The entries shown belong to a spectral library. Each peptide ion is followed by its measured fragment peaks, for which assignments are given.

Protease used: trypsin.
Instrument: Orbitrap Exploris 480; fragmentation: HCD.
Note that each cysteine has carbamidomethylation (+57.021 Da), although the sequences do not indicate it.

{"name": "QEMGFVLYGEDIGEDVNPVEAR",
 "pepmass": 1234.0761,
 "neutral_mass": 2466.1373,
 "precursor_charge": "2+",
 "peaks": [[120.081, 2222, "imm(F)"], [175.119, 1675, "y1"], [177.102, 440], [230.113, 1003, "a2"], [240.097, 931, "b2-18"], [241.079, 467, "b2-17"], [246.156, 3530, "y2"], [258.108, 2991, "b2"], [304.165, 962, "internal GFV"], [336.137, 973, "internal MGF"], [371.138, 416, "b3-18"], [372.121, 1377, "b3-17"], [375.198, 1296, "y3"], [389.148, 1157, "b3"], [407.211, 515], [417.248, 430, "internal GFVL"], [428.159, 641, "b4-18"], [429.143, 3926, "b4-17"], [435.205, 638, "internal MGFV"], [446.170, 848, "b4"], [465.172, 685], [546.231, 490], [547.234, 688], [548.213, 2145], [564.248, 531], [565.244, 1055, "a5"], [571.319, 3945, "y5"], [575.226, 942, "b5-18"], [576.212, 4038, "b5-17"], [593.238, 1337, "b5"], [647.286, 956], [664.313, 625, "a6"], [668.336, 460, "y6-17"], [674.295, 853, "b6-18"], [675.281, 2629, "b6-17"], [677.299, 612], [685.363, 2014, "y6"], [692.307, 1063, "b6"], [784.431, 3088, "y7"], [787.379, 496, "b7-18"], [788.369, 1066, "b7-17"], [805.391, 555, "b7"], [899.457, 1481, "y8"], [1028.498, 656, "y9"], [1085.521, 4451, "y10"], [1198.605, 2908, "y11"], [1199.606, 3237, "y11 13C"], [1225.575, 2218], [1313.632, 1948, "y12"], [1314.634, 2424, "y12 13C"], [1442.678, 967, "y13"], [1443.675, 1379, "y13 13C"], [1482.687, 480], [1499.698, 5913, "y14"], [1500.699, 10000, "y14 13C"], [1662.782, 3809], [1663.762, 8188], [1665.704, 1040, "b15-18"], [1775.872, 2573], [1776.848, 6475], [1778.803, 859], [1874.913, 712, "y17"], [1875.922, 2189], [2080.009, 674]]}
Match probability: 99%